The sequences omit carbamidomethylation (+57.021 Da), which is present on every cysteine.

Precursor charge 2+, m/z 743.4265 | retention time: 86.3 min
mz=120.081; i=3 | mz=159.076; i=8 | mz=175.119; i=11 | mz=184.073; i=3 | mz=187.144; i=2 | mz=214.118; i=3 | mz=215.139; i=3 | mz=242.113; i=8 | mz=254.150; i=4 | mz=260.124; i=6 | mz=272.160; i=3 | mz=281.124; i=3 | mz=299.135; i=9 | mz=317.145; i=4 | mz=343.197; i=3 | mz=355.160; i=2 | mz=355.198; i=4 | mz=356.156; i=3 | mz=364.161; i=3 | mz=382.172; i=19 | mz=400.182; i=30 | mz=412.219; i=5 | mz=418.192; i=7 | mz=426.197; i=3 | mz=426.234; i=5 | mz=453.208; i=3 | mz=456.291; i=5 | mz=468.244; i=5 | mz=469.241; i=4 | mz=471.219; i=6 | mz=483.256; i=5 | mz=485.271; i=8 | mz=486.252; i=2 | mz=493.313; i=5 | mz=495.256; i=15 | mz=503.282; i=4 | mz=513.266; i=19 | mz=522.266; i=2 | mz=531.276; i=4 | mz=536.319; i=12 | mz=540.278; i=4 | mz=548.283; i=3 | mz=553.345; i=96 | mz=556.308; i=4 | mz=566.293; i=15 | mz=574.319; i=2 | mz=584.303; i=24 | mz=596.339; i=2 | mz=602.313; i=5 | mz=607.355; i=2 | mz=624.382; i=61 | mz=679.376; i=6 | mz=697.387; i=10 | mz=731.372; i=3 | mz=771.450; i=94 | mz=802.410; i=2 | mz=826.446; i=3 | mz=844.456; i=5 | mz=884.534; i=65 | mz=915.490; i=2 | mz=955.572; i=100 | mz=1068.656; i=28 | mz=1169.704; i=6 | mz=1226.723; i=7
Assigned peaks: immonium F 120.081, b2 159.076, y1 175.119, internal TI-CO 187.144, internal TI 215.139, b3-H2O 242.113, internal GTI-H2O 254.150, b3 260.124, internal GTI 272.160, b4-H2O 299.135, b4 317.145, internal GTIA 343.197, b5-H2O 400.182, b5 418.192, y4 456.291, a6 503.282, b6-H2O 513.266, b6 531.276, y5-NH3 536.319, y5 553.345, a7 574.319, b7-H2O 584.303, b7 602.313, y6-NH3 607.355, y6 624.382, b8-H2O 697.387, y7 771.450, b9-H2O 844.456, y8 884.534, b10-H2O 915.490, y9 955.572, y10 1068.656, y11 1169.704, y12 1226.723
First choice: TGTGTIALFAPPALR (very strong)
PTMs: none; Molecular formula: C68H112N18O19; Precursor mass error: +2.2 ppm; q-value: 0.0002; Protein's organism: Phaffia rhodozyma; Neutral mass: 1484.838 Da

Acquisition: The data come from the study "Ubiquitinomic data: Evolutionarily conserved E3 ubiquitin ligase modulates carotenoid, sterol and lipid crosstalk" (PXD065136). The sample is from Phaffia rhodozyma. The sample: strain: CBS 6938; material: cells; time: 12 h culture; extract: K-ε-GG ubiquitin remnant peptide enrichment. Protease used: trypsin. The fragmentation method was HCD, and the measurements were made on Q Exactive HF-X.